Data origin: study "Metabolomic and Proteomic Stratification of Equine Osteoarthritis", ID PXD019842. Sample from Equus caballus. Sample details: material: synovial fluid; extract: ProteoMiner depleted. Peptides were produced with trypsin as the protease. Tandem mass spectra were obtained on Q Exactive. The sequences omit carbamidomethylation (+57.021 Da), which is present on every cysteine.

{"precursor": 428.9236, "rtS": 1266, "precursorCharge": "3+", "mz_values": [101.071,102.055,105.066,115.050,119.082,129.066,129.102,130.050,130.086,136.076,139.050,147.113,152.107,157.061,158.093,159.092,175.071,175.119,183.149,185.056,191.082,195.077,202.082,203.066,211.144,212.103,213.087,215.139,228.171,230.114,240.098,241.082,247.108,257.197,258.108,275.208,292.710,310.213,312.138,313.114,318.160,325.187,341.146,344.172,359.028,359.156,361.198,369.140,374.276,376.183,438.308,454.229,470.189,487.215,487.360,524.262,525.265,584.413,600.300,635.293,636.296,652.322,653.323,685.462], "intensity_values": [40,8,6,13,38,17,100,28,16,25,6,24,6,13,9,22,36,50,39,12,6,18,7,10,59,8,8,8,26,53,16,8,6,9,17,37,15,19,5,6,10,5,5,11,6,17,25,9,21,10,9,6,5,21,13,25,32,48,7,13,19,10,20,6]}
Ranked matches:
1) TQEQLTPLVKK (confidence 0.99)
Modified residues: none | Formula: C57H101N15O18 | Precursor mass error: +3.2 ppm | Matched intensity: 41% | Backbone bonds with an ion: 9 of 10 | Neutral mass: 1283.749 Da
Interpreted peaks: 101.071 = immonium Q | 102.055 = immonium E | 129.102 = y1-H2O | 130.086 = y1-NH3 | 147.113 = y1 | 212.103 = b2-H2O | 213.087 = b2-NH3 | 230.114 = b2 | 257.197 = y2-H2O | 275.208 = y2 | 292.710 = y5++ | 310.213 = internal PLV | 341.146 = b3-H2O | 359.156 = b3 | 374.276 = y3 | 438.308 = internal PLVK | 470.189 = b4-NH3 | 487.215 = b4 | 487.360 = y4 | 584.413 = y5 | 600.300 = b5 | 685.462 = y6